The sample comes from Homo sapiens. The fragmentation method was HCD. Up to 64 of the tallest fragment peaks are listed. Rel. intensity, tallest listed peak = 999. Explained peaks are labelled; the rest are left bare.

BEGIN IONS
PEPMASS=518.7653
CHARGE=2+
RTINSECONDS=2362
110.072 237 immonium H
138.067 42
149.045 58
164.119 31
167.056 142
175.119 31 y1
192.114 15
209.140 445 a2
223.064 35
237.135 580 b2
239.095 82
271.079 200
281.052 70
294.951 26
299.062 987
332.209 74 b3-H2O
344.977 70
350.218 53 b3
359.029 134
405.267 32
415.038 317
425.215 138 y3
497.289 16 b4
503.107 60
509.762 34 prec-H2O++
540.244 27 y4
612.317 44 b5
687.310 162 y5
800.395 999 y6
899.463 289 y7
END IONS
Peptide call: HVLFDSYR
Estimated confidence: secure, 99%
Error: +2.2 ppm; Bonds covered: 6 of 7; Precursor neutral mass: 1035.516 Da; Residues the ladder does not order: S6-Y7